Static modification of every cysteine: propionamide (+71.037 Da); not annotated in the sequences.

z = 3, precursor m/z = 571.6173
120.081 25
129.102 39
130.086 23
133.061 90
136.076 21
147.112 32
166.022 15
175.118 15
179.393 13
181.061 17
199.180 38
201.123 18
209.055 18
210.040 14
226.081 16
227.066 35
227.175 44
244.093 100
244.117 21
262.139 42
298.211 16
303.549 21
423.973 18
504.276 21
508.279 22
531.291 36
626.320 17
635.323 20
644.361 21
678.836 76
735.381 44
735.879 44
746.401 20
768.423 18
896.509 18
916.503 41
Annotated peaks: 147.112 (y1), 262.139 (y2), 508.279 (y4), 768.423 (y6), 896.509 (y7), 635.323 (y10++), 678.836 (y11++), 735.381 (y12++), 244.093 (b2), 129.102 (y1-H2O), 130.086 (y1-NH3), 504.276 (y8-H2O++), 626.320 (y10-H2O++), 226.081 (b2-H2O), 227.066 (b2-NH3), 201.123 (internal LS), 120.081 (imm. F), 735.879 (y12++ isotope)
Possible sequences:
1) DQLSEDEKFLFVDK - almost certain
PTMs: none; Molecular formula: C77H117N17O27; Intensity explained: 56%; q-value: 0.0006; From protein: Myosin-11 (MYH11, A0A3Q1LWN6); Protein positions: 5-18; Observed mass: 1711.830 Da

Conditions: Sampled organism(s): Bos taurus. Experimental condition: strain: German Holstein; material: kidney cortex and medulla; medium: total mixed ration, 15% crude protein. The proteins were cleaved with trypsin. Spectrometer: Q Exactive HF.